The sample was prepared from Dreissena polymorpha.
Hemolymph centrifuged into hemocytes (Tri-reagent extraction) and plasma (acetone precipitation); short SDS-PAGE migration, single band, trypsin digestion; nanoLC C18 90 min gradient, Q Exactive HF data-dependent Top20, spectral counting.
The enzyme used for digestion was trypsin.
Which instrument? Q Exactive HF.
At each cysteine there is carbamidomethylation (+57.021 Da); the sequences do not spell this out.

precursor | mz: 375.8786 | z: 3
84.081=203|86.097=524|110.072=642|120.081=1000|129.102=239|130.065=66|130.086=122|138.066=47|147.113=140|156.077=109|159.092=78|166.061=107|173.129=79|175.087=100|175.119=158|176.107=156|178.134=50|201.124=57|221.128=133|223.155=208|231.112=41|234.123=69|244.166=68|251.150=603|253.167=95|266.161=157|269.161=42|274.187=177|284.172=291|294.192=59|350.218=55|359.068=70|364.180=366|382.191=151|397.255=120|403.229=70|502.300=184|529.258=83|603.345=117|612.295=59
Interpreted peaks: 147.113 y1 | 284.172 y2 | 397.255 y3 | 251.150 b2 | 382.191 b3 | 529.258 b4 | 129.102 y1-H2O | 130.086 y1-NH3 | 266.161 y2-H2O | 364.180 b3-H2O | 612.295 b5-H2O | 223.155 a2 | 173.129 internal-TV-CO | 201.124 internal-TV | 350.218 internal-VIH | 84.081 K-NH3 immonium | 86.097 L/I immonium | 110.072 H immonium | 120.081 F immonium
What it could be:
#1 HLMFTVIHK (almost certain)
Molecular formula: C53H84N14O11S | Calculated mass: 1124.6165 Da